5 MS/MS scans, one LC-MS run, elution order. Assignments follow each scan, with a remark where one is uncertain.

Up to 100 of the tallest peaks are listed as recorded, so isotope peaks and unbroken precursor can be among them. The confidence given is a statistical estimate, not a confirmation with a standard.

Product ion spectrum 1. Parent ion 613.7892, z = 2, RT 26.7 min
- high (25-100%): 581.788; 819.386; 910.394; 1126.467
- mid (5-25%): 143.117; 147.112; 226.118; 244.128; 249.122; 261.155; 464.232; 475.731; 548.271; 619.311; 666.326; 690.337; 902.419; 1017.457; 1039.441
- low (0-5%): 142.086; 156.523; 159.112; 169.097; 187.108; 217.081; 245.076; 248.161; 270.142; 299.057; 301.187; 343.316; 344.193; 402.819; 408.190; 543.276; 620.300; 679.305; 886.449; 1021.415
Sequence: FEK[Methyl]EAAEM[Oxidation]NK 0.60; or FEKE[Methyl]AAEM[Oxidation]NK 0.25
Peak annotations, taking the likeliest candidate:
m/z 147.112: y_1+
m/z 244.128: y_2-NH3+
m/z 249.122: a_2+
m/z 261.155: y_2+
m/z 344.193: y_3-CH4SO+
m/z 408.190: y_3+
m/z 475.731: y_8++
m/z 548.271: b_4+
m/z 581.788: p-CH4SO++
m/z 619.311: b_5+
m/z 679.305: y_6+
m/z 690.337: b_6+
m/z 819.386: b_7+
m/z 902.419: b_8-CH4SO+

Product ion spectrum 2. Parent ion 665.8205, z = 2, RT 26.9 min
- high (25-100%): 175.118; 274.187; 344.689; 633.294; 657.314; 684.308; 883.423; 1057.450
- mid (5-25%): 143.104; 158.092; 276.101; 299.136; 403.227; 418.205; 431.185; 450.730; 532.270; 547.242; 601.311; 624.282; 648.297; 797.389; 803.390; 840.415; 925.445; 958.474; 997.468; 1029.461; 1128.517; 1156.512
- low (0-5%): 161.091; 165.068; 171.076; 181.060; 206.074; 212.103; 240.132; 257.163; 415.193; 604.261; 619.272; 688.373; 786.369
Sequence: STQNPDREEVR 0.99
Peak annotations:
m/z 158.092: y_1-NH3+
m/z 161.091: a_2+
m/z 171.076: b_2-H2O+
m/z 175.118: y_1+
m/z 212.103: NP internal
m/z 257.163: y_2-NH3+
m/z 274.187: y_2+
m/z 299.136: b_3-H2O+
m/z 344.689: y_5++
m/z 403.227: y_3+
m/z 415.193: REE internal
m/z 431.185: b_4+
m/z 450.730: y_7++
m/z 532.270: y_4+
m/z 657.314: p-NH3++
m/z 688.373: y_5+
m/z 786.369: y_6-NH3+
m/z 803.390: y_6+
m/z 883.423: y_7-NH3+
m/z 997.468: y_8-NH3+
m/z 1029.461: a_9+
m/z 1057.450: b_9+
m/z 1128.517: a_10+
m/z 1156.512: b_10+

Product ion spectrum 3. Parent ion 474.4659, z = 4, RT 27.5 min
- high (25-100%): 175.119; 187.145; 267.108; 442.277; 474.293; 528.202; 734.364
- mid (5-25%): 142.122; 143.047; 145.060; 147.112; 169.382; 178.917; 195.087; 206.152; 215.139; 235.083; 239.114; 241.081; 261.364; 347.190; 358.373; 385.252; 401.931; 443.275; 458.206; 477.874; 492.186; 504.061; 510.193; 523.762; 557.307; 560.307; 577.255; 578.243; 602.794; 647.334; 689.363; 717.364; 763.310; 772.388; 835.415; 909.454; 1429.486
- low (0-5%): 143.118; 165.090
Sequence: HESSSYSAHHSQN[Deamidated]GPIR 0.99
Peak annotations:
m/z 175.119: y_1+
m/z 239.114: a_2+
m/z 267.108: b_2+
m/z 385.252: y_3+
m/z 442.277: y_4+
m/z 510.193: b_5-H2O+
m/z 523.762: y_9++
m/z 528.202: b_5+
m/z 557.307: y_5+
m/z 602.794: y_11++
m/z 772.388: y_7+
m/z 909.454: y_8+

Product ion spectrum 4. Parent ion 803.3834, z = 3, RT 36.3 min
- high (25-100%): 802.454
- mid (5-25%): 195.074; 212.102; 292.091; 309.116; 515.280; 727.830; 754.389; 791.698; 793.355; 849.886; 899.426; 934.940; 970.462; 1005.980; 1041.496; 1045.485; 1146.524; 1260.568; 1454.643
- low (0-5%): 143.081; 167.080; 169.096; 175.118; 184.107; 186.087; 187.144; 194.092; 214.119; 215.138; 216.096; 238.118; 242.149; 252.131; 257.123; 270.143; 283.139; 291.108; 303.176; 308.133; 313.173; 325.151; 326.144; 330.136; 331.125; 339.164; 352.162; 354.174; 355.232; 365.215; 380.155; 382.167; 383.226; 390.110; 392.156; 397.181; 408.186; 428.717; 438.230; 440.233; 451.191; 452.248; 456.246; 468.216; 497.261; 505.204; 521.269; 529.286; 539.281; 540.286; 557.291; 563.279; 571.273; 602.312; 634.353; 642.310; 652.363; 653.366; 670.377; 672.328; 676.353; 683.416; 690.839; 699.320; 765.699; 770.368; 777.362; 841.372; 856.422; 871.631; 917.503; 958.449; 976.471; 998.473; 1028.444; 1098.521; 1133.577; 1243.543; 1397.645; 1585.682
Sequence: NPNAAAAVLMGHNTSTSQAMHQR via the M+1 peak 0.99
Peak annotations:
m/z 143.081: AA internal
m/z 175.118: y_1+
m/z 184.107: a_2+
m/z 186.087: NA internal
m/z 194.092: b_2-H2O+
m/z 195.074: b_2-NH3+
m/z 212.102: b_2+
m/z 214.119: AAA internal
m/z 216.096: NT internal
m/z 242.149: AAV internal
m/z 257.123: NAA internal
m/z 283.139: PNA internal
m/z 303.176: y_2+
m/z 308.133: b_3-H2O+
m/z 309.116: b_3-NH3+
m/z 326.144: b_3+
m/z 354.174: PNAA internal
m/z 355.232: AAVL internal
m/z 380.155: b_4-NH3+
m/z 397.181: b_4+
m/z 440.233: y_3+
m/z 451.191: b_5-NH3+
m/z 468.216: b_5+
m/z 571.273: y_4+
m/z 642.310: y_5+
m/z 699.320: y_12++
m/z 727.830: y_13++
m/z 770.368: y_6+
m/z 793.355: y_14++
m/z 841.372: y_15-NH3++
m/z 849.886: y_15++
m/z 899.426: y_16++
m/z 934.940: y_17++
m/z 958.449: y_8+
m/z 970.462: y_18++
m/z 1005.980: y_19++
m/z 1028.444: y_9-NH3+
m/z 1041.496: y_20++
m/z 1045.485: y_9+
m/z 1098.521: y_21++
m/z 1146.524: y_10+
m/z 1243.543: y_11-NH3+
m/z 1260.568: y_11+
m/z 1454.643: y_13+
m/z 1585.682: y_14+

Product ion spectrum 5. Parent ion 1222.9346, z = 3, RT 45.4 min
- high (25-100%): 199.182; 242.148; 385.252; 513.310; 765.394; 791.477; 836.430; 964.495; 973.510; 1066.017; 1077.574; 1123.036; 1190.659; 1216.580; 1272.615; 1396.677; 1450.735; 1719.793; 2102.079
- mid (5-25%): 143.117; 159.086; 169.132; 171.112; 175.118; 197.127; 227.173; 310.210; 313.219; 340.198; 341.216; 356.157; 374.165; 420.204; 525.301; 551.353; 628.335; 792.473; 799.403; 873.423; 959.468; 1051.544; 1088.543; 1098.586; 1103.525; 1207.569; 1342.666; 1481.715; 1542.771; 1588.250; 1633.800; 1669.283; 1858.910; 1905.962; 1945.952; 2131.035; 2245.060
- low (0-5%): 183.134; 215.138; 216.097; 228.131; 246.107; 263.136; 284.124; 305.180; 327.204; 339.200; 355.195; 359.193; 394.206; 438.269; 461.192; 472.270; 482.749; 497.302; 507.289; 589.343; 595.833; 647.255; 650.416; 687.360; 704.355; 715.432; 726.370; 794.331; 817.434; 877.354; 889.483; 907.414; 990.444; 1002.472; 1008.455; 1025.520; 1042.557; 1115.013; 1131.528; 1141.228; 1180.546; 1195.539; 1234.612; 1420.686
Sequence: LITGSQSGEFTLWNGQSFNFEMILQAHDQPIR via the M+2 peak 0.99
Peak annotations:
m/z 175.118: y_1+
m/z 197.127: IT-H2O internal
m/z 199.182: a_2+
m/z 215.138: IT internal
m/z 216.097: SQ internal
m/z 227.173: b_2+
m/z 242.148: LQ internal
m/z 246.107: TGS internal
m/z 310.210: b_3-H2O+
m/z 339.200: QPI internal
m/z 374.165: TGSQ internal
m/z 385.252: y_3+
m/z 472.270: b_5+
m/z 482.749: y_8++
m/z 513.310: y_4+
m/z 595.833: y_10++
m/z 628.335: y_5+
m/z 687.360: b_7+
m/z 726.370: b_8-H2O+
m/z 765.394: y_6+
m/z 799.403: y_13++
m/z 836.430: y_7+
m/z 873.423: b_9+
m/z 964.495: y_8+
m/z 1002.472: b_10-H2O+
m/z 1066.017: y_18++
m/z 1077.574: y_9+
m/z 1103.525: b_11-H2O+
m/z 1123.036: y_19++
m/z 1190.659: y_10+
m/z 1207.569: y_20-NH3++
m/z 1216.580: p-NH3+++
m/z 1234.612: b_12+
m/z 1272.615: y_21++
m/z 1396.677: y_23++
m/z 1420.686: b_13+
m/z 1450.735: y_12+
m/z 1588.250: y_27-H2O++
m/z 1669.283: y_29++
m/z 1719.793: y_30++
m/z 1858.910: y_15+
m/z 1945.952: y_16+
m/z 2131.035: y_18+
m/z 2245.060: y_19+

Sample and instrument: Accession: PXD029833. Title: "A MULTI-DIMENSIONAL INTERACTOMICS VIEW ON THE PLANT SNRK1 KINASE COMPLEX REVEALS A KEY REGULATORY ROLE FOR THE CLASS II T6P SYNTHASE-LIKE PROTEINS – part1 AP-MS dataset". The sample was taken from Arabidopsis thaliana. Protein cleavage by trypsin.